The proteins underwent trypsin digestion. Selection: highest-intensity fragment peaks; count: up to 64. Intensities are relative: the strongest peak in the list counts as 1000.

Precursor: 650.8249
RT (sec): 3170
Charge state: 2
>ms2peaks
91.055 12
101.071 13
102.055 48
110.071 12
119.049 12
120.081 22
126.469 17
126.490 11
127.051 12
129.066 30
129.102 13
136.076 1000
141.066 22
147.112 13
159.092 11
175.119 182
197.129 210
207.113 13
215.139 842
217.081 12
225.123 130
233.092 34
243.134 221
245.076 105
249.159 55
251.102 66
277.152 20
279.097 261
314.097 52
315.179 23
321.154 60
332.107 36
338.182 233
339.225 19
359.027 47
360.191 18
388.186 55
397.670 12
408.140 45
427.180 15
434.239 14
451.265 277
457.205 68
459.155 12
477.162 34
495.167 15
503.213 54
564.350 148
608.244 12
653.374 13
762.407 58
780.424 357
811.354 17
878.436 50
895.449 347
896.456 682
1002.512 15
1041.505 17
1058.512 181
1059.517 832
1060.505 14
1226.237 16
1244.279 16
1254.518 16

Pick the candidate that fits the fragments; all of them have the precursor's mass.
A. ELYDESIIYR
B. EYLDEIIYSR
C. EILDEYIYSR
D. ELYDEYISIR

Answer: A

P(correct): 0.99
Fragment ions: y1 (175.12); y2 (338.18); y3 (451.27); y4 (564.35); y6 (780.42); y7 (895.45); y8 (1058.51); b2 (243.13); y2-NH3 (321.15); y3-NH3 (434.24); y6-H2O (762.41); b2-H2O (225.12); b3-H2O (388.19); b4-H2O (503.21); a1 (102.06); a2 (215.14); int(ES) (217.08); int(DE) (245.08); int(LY-CO) (249.16); int(YD-CO) (251.10); int(LY) (277.15); int(YD) (279.10); int(DES-H2O) (314.10); int(DES) (332.11); int(YDE) (408.14); imm Y (136.08)